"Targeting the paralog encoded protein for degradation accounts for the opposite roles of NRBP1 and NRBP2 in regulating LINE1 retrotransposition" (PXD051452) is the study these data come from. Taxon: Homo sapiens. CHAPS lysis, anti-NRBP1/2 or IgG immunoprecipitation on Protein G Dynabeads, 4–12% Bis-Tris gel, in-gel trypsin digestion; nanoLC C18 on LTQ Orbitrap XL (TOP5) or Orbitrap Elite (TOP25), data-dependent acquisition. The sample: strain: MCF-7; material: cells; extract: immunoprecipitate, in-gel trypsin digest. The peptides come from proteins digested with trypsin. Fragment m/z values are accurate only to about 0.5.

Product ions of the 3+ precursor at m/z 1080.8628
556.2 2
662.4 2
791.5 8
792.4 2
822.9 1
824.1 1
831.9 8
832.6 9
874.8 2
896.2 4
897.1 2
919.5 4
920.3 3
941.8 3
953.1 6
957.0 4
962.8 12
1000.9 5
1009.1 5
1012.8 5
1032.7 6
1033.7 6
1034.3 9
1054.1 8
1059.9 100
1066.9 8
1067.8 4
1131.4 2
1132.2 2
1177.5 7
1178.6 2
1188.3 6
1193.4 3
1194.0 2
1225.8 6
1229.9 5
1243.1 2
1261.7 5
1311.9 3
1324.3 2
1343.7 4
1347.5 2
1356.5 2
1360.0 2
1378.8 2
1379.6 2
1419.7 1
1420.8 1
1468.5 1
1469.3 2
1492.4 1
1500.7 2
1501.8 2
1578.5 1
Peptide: (+26)-DVDEAYM(ox)NKVELESRLEGLTDEINFLR
Confidence in the match: 0.85
Calculated monoisotopic mass: 3239.5656 Da
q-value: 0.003
Protein match: Keratin, type II cytoskeletal 8 (KRT8, P05787)
Order taken from the database: V10-E11, L12-E13, S14-E17, G18-D21, I23-R27
Peak labels:
ion	m/z
y24^3	962.8
y26^3	1034.3
y18^2	1066.9
y14^2	831.9
y6	791.5
y10	1177.5
y16^2	953.1
b21^2	1225.8
y20^2	1188.3
b17^2	1032.7
y21^2	1261.7
y25^2	1500.7
y6 M+1	792.4
y23^2	1378.8
y10 M+1	1178.6
y19^2	1131.4
y5	662.4
b5	556.2